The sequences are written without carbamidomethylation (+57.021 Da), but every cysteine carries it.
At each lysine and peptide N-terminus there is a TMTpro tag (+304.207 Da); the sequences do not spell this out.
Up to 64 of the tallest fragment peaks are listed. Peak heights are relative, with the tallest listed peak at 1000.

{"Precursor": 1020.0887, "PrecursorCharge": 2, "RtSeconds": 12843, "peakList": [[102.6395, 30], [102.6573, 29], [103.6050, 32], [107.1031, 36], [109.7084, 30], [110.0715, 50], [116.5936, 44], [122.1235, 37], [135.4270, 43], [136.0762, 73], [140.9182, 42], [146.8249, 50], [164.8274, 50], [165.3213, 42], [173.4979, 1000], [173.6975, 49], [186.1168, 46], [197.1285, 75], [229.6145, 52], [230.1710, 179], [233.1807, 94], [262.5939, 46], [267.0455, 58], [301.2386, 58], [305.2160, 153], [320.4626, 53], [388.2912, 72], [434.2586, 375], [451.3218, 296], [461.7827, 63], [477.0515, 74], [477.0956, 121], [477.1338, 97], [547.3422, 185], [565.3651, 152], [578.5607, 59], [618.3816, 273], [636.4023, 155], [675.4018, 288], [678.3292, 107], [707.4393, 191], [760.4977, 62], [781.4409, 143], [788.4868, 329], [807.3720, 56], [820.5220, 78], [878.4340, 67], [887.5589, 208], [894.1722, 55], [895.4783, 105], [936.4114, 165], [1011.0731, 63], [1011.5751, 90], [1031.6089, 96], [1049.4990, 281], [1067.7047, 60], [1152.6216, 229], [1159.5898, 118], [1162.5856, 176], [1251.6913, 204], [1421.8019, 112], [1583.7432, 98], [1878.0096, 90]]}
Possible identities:
#1 ELAGIVGSLNSENK [very high, 99%]
Elemental formula: C76[13C]14H153N19[15N]4O29
Error: +3.6 ppm
Intensity explained: 41%
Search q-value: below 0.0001
Protein match: THUMP domain-containing protein 1 (Thumpd1, Q99J36)
Protein's organism: Mus musculus
Residues the ladder does not order: G7-S8, S11-E12
Assignments:
| m/z | ion |
|---|---|
| 434.26 | b_1 |
| 788.49 | b_5 |
| 451.32 | y_1 |
| 675.40 | b_4 |
| 618.38 | b_3 |
| 1152.62 | y_8 |
| 887.56 | b_6 |
| 1251.69 | y_9 |
| 547.34 | b_2 |
| 305.22 | tag ion |
| 565.37 | y_2 |
| 781.44 | y_4 |
| 1421.80 | y_11 |
| 895.48 | y_5 |
| 1031.61 | b_8 |
| 1011.58 | precursor-NH3^2 |

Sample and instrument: The sample was sourced from Mus musculus. Proteolysis was carried out with trypsin. How were the spectra acquired? On Orbitrap Fusion, using HCD.